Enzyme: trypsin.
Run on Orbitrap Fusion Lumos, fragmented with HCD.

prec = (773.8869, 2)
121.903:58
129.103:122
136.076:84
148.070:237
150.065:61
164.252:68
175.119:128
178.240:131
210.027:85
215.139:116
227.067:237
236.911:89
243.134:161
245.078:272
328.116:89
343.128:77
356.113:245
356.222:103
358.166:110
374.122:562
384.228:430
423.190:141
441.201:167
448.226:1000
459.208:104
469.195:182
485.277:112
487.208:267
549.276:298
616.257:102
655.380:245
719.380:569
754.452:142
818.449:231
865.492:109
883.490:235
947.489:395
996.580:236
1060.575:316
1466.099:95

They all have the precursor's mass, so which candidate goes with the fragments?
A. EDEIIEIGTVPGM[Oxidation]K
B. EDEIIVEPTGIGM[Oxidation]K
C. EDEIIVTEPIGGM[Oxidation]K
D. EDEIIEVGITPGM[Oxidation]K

Candidate D.

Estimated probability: 99%
Peak assignments: y4 = 448.23, y5 = 549.28, y7 = 719.38, y8 = 818.45, y9 = 947.49, y10 = 1060.58, b2 = 245.08, b3 = 374.12, b4 = 487.21, y1-18 = 129.10, y4-64 = 384.23, y5-64 = 485.28, y7-64 = 655.38, y8-64 = 754.45, y9-64 = 883.49, y10-64 = 996.58, b2-18 = 227.07, b3-18 = 356.11, b4-18 = 469.20, a4 = 459.21, internal-IT = 215.14, internal-EI = 243.13, internal-EII = 356.22, internal-DEI = 358.17